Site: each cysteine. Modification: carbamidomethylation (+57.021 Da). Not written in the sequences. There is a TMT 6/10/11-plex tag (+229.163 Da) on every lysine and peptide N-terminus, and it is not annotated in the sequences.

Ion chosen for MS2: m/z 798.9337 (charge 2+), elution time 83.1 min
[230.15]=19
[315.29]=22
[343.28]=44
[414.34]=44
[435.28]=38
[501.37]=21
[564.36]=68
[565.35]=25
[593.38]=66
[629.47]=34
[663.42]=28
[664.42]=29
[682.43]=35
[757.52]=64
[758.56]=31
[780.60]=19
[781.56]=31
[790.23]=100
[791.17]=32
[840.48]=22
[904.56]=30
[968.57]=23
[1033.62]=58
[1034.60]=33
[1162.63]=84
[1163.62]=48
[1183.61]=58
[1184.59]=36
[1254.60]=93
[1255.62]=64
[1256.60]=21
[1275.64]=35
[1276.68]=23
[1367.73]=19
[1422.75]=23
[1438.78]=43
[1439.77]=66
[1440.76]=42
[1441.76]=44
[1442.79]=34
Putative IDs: {"LASQQFEEIFR": "99%"}
Modifications: only the fixed ones
Monoisotopic mass: 1595.8510 Da
Error: +1.1 ppm
Bonds covered: 10 of 10
Residues the ladder does not order: none
Assigned peaks:
315.29 → a1
343.28 → b1
414.34 → b2
435.28 → y3
501.37 → b3
564.36 → y4
565.35 → y4 M+1
629.47 → b4
757.52 → b5
758.56 → b5 M+1
790.23 → prec-H2O++
840.48 → y6
904.56 → b6
968.57 → y7
1033.62 → b7
1034.60 → b7 M+1
1162.63 → b8
1163.62 → b8 M+1
1183.61 → y9
1184.59 → y9 M+1
1254.60 → y10
1255.62 → y10 M+1
1275.64 → b9
1276.68 → b9 M+1
1422.75 → b10

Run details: Biological source: Synechococcus elongatus PCC 7942 = FACHB-805. Pellet and supernatant proteins chloroform-methanol extracted, trypsin digested, TMT labelled and fractionated; nano C18 Reprosil column, 180 min ACN gradient, Orbitrap Fusion Lumos DDA top20 HCD. Sample conditions: strain: PCC 7942; time: dawn; extract: soluble supernatant fraction. Digestion of the proteins employed trypsin. Measured on Orbitrap Fusion Lumos (CID). Fragment masses are of low resolution, good to about 0.5 m/z.